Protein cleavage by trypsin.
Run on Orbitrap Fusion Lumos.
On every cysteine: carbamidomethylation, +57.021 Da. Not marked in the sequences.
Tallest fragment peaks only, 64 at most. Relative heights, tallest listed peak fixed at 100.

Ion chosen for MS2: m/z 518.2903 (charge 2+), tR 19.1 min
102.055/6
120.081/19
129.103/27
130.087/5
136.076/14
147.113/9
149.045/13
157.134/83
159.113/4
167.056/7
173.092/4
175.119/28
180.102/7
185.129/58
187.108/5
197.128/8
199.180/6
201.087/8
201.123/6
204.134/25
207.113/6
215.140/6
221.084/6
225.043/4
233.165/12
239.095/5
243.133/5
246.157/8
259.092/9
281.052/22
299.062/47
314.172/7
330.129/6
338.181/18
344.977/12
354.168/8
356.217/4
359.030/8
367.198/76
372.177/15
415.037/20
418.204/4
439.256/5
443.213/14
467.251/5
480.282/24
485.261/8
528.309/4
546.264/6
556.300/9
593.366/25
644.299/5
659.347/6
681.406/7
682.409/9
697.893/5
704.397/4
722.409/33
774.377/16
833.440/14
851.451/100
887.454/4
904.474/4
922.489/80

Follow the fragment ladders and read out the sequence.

The precursor sits at m/z 518.2903 with charge 2+, so the neutral mass is 1034.566 Da.

The y series goes from the C-terminus, and its starting value is water plus a proton (19.018):
y1 147.113: +128.095 = K
y2 204.134: +57.021 = G
y3 367.198: +163.064 = Y
y4 480.282: +113.084 = L/I
y5 593.366: +113.084 = L/I
y6 722.409: +129.043 = E
y7 851.451: +129.042 = E
y8 922.489: +71.038 = A
Intact peptide (MH+) less the final y ion: 113.08 = L/I

b ladder (N-terminus first), start = proton (1.007):
b2 185.129: +184.122 = perhaps A + L/I (order unknown)
b3 314.172: +129.043 = E
b4 443.213: +129.041 = E
b5 556.300: +113.087 = L/I

The spectrum is assigned to LAEELIYGK, calculated mass 1034.565 Da. Caveat: nothing in these steps tells L from I.

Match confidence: 99%
Fragment annotation:
- 102.06: E immonium
- 129.10: y1-H2O
- 130.09: y1-NH3
- 136.08: Y immonium
- 147.11: y1
- 157.13: a2
- 173.09: internal AE-CO
- 185.13: b2
- 187.11: y2-NH3
- 201.09: internal AE
- 204.13: y2
- 215.14: internal EL-CO
- 243.13: internal EL
- 259.09: internal EE
- 314.17: b3
- 330.13: internal AEE
- 354.17: internal EEL-H2O
- 356.22: internal ELI
- 367.20: y3
- 372.18: internal EEL
- 443.21: b4
- 480.28: y4
- 485.26: internal EELI
- 556.30: b5
- 593.37: y5
- 704.40: y6-H2O
- 722.41: y6
- 833.44: y7-H2O
- 851.45: y7
- 904.47: y8-H2O
- 922.49: y8